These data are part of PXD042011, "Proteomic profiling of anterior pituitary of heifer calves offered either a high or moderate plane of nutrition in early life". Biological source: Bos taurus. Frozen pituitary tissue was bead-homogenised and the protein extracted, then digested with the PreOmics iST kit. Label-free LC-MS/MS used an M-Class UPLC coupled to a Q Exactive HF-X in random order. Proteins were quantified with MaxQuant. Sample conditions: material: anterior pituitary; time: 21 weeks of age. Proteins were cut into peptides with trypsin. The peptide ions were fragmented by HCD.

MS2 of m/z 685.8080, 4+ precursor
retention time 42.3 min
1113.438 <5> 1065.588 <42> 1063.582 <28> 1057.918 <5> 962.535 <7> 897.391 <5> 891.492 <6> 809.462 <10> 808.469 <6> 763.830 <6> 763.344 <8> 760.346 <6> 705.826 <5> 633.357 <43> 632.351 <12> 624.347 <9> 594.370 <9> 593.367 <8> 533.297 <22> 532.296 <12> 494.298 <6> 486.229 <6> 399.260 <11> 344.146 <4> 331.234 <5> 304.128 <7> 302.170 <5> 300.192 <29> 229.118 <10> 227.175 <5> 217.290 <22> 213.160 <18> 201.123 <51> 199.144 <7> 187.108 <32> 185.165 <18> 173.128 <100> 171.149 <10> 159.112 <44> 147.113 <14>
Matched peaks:
y5	486.229
y7 +HH	760.346
y13(2+)	705.826
y14(2+) +D	763.344
b2 +SV	187.108
b3 +I	300.192
b4 +V	399.260
y20-17(2+)	1113.438
a2	159.112
int. VED	344.146
Putative peptide: SVIVVEDDNDEDGDDLLHHHHVSGS
Estimated probability: 90%
Also possible: -
Modified residues: none; Elemental formula: C113H170N34O46; Precursor mass error: +0.7 ppm; Share of listed intensity explained: 23%; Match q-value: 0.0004; Protein match: Prelamin-A/C (LMNA, Q3SZI2); Protein positions: 546-570; Taxon: Bos taurus; Cleavage: one end was not made by the enzyme; Order not shown by the fragments: S1-V2, V5-E11, G13-H18, H21-S25